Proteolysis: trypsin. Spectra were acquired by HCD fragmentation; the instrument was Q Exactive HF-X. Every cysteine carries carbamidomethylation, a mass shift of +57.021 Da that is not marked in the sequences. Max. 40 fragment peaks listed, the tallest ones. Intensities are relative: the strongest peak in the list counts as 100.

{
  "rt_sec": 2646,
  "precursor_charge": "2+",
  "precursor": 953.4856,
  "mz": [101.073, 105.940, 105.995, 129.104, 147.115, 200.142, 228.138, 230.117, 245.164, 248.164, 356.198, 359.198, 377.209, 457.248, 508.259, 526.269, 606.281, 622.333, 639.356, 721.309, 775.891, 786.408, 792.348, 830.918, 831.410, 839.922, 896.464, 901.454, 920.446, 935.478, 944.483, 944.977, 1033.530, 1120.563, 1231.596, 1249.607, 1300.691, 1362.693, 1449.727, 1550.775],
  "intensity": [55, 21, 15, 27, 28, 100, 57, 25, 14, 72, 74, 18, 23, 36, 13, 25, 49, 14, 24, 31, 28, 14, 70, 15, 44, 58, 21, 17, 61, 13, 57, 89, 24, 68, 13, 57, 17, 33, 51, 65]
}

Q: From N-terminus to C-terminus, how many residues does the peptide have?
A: The peptide is 17 residues long.

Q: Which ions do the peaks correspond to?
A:
* 101.073 = imm(Q)
* 129.104 = y1-H2O
* 147.115 = y1
* 200.142 = a2
* 228.138 = b2
* 230.117 = internal-QT
* 248.164 = y2
* 356.198 = b3
* 359.198 = y3-H2O
* 377.209 = y3
* 457.248 = b4
* 508.259 = y9-H2O(2+)
* 526.269 = b5-H2O
* 606.281 = y5
* 639.356 = b6-H2O
* 721.309 = y6
* 775.891 = y14(2+)
* 786.408 = b7
* 792.348 = y7
* 830.918 = y15-H2O(2+)
* 831.410 = y15-NH3(2+)
* 839.922 = y15(2+)
* 896.464 = y16(2+)
* 920.446 = y8
* 944.483 = parent-H2O(2+)
* 944.977 = parent-NH3(2+)
* 1033.530 = y9
* 1120.563 = y10
* 1231.596 = y11-H2O
* 1249.607 = y11
* 1300.691 = b12
* 1362.693 = y12
* 1449.727 = y13
* 1550.775 = y14

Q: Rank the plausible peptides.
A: NLQTSLESLKADNDETK
Reliability: 0.99

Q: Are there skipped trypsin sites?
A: Cleavage did not occur after K10; the total is 1.

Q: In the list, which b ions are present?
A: b2, b3, b4, b7 and b12.

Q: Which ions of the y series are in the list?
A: y1, y2, y3, y5, y6, y7, y8, y9, y10, y11, y12, y13, y14, y15 and y16.